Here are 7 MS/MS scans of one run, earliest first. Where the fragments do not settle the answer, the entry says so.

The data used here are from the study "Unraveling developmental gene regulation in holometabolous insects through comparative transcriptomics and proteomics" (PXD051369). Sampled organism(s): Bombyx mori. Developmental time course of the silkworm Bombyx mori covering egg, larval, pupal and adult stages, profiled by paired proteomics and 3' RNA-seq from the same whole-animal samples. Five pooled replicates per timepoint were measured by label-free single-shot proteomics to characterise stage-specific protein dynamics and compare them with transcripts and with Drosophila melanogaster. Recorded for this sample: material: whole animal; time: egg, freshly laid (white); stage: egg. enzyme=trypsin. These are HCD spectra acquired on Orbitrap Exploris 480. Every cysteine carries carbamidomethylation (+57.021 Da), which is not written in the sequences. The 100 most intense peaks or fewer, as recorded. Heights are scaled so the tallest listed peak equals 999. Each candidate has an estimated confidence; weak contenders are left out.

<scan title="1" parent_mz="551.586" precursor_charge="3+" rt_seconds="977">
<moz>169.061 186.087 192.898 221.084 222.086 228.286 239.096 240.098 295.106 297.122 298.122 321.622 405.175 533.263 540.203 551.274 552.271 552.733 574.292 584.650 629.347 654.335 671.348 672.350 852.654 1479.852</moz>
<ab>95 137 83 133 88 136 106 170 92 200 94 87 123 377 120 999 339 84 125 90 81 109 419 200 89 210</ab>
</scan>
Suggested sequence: unassigned

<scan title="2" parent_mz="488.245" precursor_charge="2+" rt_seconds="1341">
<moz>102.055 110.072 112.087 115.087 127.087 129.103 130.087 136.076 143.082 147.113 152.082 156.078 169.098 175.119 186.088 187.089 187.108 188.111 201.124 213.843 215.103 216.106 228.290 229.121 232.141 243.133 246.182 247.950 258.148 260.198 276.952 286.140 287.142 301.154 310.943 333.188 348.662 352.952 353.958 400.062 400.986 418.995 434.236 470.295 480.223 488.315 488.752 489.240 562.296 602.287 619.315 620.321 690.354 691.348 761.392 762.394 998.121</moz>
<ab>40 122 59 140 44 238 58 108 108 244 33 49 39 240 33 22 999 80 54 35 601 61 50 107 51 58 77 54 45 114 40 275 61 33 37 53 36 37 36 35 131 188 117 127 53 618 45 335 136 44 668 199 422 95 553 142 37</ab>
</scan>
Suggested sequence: DVAAGGATGTR
Certainty: 0.95
Matched intensity: 60%
Bond coverage: 7 of 10
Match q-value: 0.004
Assignments: 112.087: imm. R-NH3, 115.087: AA-CO internal, 143.082: AA internal, 175.119: y1+, 186.088: AGG internal, 187.108: a2+, 188.111: a2+ M+1, 215.103: b2+, 216.106: b2+ M+1, 258.148: a3+, 286.140: b3+, 287.142: b3+ M+1, 301.154: y7-H2O++, 333.188: y3+, 434.236: y4+, 562.296: y6+, 602.287: y7-NH3+, 619.315: y7+, 620.321: y7+ M+1, 690.354: y8+, 761.392: y9+, 762.394: y9+ M+1

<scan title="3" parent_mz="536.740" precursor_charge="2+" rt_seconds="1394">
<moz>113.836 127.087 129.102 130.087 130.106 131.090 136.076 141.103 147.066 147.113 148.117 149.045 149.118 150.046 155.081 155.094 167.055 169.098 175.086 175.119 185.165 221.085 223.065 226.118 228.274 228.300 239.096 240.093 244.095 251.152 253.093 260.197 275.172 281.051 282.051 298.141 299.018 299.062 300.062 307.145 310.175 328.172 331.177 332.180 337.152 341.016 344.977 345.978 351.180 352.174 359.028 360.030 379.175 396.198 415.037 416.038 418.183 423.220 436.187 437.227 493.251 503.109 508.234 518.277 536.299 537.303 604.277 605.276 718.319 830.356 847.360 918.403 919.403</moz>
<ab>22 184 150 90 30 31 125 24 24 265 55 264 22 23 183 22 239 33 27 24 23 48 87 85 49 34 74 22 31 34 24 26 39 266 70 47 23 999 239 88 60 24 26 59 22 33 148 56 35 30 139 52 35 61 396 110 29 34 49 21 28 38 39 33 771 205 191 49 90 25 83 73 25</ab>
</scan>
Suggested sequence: GPAENPAECK
Certainty: 0.99
Matched intensity: 25%
Bond coverage: 8 of 9
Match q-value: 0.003
Assignments: 127.087: a2+, 129.102: y1-H2O+, 130.087: y1-NH3+, 130.106: y1-H2O+ M+1, 147.113: y1+, 148.117: y1+ M+1, 155.081: b2+, 226.118: b3+, 298.141: PAE internal, 307.145: y2+, 337.152: b4-H2O+, 418.183: y3-H2O+, 436.187: y3+, 508.234: y9++, 604.277: y5+, 605.276: y5+ M+1, 718.319: y6+, 847.360: y7+, 918.403: y8+, 919.403: y8+ M+1

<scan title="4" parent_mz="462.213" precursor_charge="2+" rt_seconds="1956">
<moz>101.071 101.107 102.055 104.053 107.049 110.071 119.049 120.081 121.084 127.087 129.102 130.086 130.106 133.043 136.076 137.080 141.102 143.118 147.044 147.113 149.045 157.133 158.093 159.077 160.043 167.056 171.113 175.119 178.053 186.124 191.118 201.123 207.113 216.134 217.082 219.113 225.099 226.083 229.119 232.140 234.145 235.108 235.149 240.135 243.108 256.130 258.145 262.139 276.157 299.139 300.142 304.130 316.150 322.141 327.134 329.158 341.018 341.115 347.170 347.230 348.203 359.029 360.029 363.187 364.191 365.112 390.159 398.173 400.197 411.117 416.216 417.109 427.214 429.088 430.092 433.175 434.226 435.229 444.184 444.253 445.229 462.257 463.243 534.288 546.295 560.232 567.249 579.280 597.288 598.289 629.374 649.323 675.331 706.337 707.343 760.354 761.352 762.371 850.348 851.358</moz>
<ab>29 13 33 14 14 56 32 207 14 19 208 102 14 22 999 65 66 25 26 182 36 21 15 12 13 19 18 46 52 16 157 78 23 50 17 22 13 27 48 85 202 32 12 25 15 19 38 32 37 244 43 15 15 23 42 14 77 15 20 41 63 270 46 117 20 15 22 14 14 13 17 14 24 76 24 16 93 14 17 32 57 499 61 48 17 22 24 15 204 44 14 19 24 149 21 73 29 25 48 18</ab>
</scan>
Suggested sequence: YYYASEK
Certainty: 0.98
Matched intensity: 44%
Bond coverage: 6 of 6
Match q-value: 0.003
Assignments: 101.107: imm. K, 102.055: imm. E, 129.102: y1-H2O+, 130.086: y1-NH3+, 130.106: y1-H2O+ M+1, 136.076: imm. Y, 137.080: imm. Y M+1, 147.113: y1+, 258.145: y2-H2O+, 276.157: y2+, 299.139: a2+, 300.142: a2+ M+1, 304.130: YAS-H2O internal, 322.141: YAS internal, 327.134: b2+, 363.187: y3+, 364.191: y3+ M+1, 398.173: YYA internal, 416.216: y4-H2O+, 434.226: y4+, 435.229: y4+ M+1, 579.280: y5-H2O+, 597.288: y5+, 598.289: y5+ M+1, 760.354: y6+, 761.352: y6+ M+1

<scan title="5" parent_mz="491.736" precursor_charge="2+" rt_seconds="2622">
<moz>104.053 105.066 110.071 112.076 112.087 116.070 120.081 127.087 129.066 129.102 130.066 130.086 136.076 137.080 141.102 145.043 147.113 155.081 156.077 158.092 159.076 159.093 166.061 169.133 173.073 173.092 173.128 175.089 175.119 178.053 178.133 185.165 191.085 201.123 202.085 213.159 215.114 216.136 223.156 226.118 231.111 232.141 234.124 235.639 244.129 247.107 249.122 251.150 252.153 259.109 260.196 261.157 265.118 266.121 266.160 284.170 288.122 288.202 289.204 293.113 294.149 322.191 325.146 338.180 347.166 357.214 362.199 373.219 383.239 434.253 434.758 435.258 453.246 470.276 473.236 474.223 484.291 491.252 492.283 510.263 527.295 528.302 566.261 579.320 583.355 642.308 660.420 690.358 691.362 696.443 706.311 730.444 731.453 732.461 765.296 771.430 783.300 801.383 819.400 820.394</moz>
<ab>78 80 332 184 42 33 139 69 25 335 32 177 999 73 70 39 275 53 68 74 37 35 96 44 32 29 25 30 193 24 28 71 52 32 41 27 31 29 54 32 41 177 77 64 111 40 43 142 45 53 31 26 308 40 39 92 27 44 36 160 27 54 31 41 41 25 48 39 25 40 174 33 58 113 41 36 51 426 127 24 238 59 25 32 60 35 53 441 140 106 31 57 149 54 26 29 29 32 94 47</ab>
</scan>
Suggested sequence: YEYGPPTR
Certainty: 0.95
Matched intensity: 36%
Bond coverage: 6 of 7
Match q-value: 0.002
Assignments: 112.087: imm. R-NH3, 136.076: imm. Y, 137.080: imm. Y M+1, 158.092: y1-NH3+, 175.119: y1+, 235.639: y4++, 265.118: a2+, 266.121: a2+ M+1, 293.113: b2+, 373.219: y3+, 453.246: y4-NH3+, 470.276: y4+, 510.263: y5-NH3+, 527.295: y5+, 528.302: y5+ M+1, 690.358: y6+, 691.362: y6+ M+1, 801.383: y7-H2O+, 819.400: y7+

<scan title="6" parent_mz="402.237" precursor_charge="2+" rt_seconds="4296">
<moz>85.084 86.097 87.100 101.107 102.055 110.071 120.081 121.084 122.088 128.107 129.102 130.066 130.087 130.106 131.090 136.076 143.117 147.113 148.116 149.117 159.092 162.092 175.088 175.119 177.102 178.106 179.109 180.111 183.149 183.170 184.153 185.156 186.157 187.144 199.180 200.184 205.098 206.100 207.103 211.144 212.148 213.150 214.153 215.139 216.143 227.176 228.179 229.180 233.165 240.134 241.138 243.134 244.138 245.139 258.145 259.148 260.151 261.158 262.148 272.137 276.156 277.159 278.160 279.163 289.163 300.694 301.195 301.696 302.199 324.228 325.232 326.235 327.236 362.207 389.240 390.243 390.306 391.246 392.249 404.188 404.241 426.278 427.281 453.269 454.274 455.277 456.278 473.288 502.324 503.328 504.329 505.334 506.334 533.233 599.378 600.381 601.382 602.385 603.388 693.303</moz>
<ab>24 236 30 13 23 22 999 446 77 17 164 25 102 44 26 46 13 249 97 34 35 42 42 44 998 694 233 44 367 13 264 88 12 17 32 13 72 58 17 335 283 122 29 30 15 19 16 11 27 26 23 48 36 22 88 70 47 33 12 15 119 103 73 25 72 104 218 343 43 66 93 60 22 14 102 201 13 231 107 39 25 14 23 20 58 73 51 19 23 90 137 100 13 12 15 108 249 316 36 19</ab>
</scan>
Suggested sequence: GFPIIEK
Certainty: 0.75
Assignments: 86.097: imm. L/I, 87.100: imm. L/I M+1, 101.107: imm. K, 102.055: imm. E, 120.081: imm. F, 129.102: y1-H2O+, 130.087: y1-NH3+, 130.106: y1-H2O+ M+1, 131.090: y1-NH3+ M+1, 147.113: y1+, 177.102: a2+, 183.149: PI-CO internal, 199.180: II-CO internal, 205.098: b2+, 211.144: PI internal, 215.139: IE-CO internal, 227.176: II internal, 243.134: IE internal, 258.145: y2-H2O+, 276.156: y2+, 324.228: PII internal, 389.240: y3+, 453.269: PIIE internal, 502.324: y4+, 599.378: y5+

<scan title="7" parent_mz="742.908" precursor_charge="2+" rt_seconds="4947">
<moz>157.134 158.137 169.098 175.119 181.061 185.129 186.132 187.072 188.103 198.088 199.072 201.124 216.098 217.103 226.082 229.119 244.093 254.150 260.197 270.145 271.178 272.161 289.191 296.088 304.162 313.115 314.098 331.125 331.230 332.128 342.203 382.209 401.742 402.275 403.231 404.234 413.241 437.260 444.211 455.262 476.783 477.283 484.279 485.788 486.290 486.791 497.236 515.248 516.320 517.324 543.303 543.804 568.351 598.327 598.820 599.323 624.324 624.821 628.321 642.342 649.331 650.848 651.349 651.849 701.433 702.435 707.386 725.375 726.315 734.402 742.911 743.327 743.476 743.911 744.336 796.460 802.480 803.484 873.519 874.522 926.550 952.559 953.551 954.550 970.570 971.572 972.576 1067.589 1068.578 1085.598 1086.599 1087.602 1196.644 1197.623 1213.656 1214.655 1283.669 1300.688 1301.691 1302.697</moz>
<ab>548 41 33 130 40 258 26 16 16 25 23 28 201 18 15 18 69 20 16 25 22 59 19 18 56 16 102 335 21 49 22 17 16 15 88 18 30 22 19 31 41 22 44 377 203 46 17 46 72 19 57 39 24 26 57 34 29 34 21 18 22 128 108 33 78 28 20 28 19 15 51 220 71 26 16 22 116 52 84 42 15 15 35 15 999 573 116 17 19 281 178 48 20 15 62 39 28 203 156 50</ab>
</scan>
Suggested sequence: no confident match